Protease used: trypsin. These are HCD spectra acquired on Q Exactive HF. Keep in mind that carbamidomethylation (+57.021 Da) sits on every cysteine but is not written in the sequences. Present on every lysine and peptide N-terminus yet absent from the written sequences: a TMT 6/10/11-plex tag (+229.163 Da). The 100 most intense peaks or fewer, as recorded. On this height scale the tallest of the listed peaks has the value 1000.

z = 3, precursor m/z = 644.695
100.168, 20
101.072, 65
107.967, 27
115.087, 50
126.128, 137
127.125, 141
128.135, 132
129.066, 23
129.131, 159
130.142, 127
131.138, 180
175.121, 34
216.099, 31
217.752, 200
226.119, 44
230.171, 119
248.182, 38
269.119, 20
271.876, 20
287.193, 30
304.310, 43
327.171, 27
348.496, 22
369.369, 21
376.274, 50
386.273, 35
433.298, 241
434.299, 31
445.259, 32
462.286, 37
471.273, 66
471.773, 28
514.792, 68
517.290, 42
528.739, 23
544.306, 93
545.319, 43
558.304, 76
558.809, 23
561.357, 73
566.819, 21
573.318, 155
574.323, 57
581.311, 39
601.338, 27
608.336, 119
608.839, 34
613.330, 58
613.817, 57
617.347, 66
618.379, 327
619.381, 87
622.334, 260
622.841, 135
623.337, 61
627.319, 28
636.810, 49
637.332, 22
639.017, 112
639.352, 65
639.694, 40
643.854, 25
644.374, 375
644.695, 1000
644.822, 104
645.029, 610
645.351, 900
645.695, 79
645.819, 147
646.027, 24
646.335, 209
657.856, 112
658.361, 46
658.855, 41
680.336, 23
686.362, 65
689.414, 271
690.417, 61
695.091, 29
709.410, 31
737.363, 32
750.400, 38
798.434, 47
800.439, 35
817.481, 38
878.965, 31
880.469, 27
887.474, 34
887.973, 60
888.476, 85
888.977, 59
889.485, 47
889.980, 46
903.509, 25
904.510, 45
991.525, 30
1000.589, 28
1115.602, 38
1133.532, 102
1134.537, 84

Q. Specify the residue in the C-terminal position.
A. K, that is, lysine.

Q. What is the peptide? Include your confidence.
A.
#1 RPSVGSQSSQAGQGK: 99%

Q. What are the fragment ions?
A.
* 101.072 = imm. Q
* 126.128 = reporter
* 127.125 = reporter
* 128.135 = reporter
* 129.066 = int. AG
* 129.131 = reporter
* 130.142 = reporter
* 131.138 = reporter
* 216.099 = int. SQ
* 230.171 = cleaved tag
* 376.274 = y1
* 386.273 = b1
* 433.298 = y2
* 434.299 = y2 13C
* 471.273 = b7++
* 471.773 = b7++ 13C
* 514.792 = b8++
* 558.304 = b9++
* 558.809 = b9++ 13C
* 561.357 = y3
* 613.330 = b10-H2O++
* 613.817 = b10-NH3++
* 618.379 = y4
* 619.381 = y4 13C
* 622.334 = b10++
* 622.841 = b10++ 13C
* 623.337 = b10++ 13C2
* 639.017 = precursor-NH3+++
* 639.352 = precursor-NH3+++ 13C
* 644.695 = precursor+++
* 645.029 = precursor+++ 13C
* 657.856 = b11++
* 658.361 = b11++ 13C
* 686.362 = b12++
* 689.414 = y5
* 690.417 = y5 13C
* 709.410 = b5-NH3
* 750.400 = b13++
* 800.439 = y6-NH3
* 817.481 = y6
* 887.474 = y7-NH3
* 904.510 = y7
* 991.525 = y8
* 1115.602 = b9